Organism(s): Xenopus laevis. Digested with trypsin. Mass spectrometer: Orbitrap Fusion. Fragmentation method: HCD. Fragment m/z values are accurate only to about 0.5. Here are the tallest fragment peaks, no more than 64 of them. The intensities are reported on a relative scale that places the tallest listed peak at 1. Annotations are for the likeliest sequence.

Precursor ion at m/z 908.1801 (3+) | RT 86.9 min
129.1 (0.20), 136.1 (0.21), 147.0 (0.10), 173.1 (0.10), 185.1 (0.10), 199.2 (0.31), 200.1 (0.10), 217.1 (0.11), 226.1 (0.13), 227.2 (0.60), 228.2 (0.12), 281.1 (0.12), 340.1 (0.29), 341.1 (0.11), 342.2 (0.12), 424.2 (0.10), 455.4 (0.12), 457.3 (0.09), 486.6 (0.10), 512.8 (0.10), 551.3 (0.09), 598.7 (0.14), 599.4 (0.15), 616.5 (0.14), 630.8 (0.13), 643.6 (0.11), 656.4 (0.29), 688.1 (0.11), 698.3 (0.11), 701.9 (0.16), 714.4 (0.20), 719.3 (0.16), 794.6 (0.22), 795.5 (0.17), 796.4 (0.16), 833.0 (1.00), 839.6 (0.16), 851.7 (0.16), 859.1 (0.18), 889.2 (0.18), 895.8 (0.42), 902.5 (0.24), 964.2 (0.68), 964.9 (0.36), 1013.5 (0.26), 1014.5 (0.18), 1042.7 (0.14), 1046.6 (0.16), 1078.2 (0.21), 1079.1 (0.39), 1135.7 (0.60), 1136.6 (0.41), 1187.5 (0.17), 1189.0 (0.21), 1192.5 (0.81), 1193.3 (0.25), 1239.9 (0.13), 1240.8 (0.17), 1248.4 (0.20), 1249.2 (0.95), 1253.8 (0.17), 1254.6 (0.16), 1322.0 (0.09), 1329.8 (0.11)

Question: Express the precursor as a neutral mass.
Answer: 2721.518 Da, obtained as 3 × (m/z − 1.00728).

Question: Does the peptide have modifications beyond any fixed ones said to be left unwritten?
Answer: No modification to report.

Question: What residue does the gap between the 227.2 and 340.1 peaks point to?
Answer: Difference 112.9, in line with leucine or isoleucine (L/I) (residue mass 113.1).

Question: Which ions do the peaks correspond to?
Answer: y3^2+ +VAR 173.1 | y13^2+ 714.4 | y16^2+ +LLH 895.8 | y17^2+ +H 964.2 | y18^2+ +V 1013.5 | y19^2+ +E 1078.2 | y19^3+ 719.3 | y20^2+ +D 1135.7 | y21^2+ +L 1192.5 | b2 +LI 227.2 | b3 +I 340.1 | b9 1046.6 | a2 199.2 | y12^2+ or y6-H2O 656.4 | y22^3+ or b14-H2O^2+ 833.0 | parent-H2O^3+ 902.5

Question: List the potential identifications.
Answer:
  LIILDEVHLLHDDRGPVLESLVAR - 0.99

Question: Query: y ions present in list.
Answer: y3, y13, y16, y17, y18, y19, y20 and y21.

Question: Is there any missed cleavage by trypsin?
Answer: 1 missed, following R14.

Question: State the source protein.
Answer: U5 small nuclear ribonucleoprotein 200 kDa helicase (snrnp200.L, A0A8J1MMC2), residues 610 to 633; number of other genes with the same peptide: 2.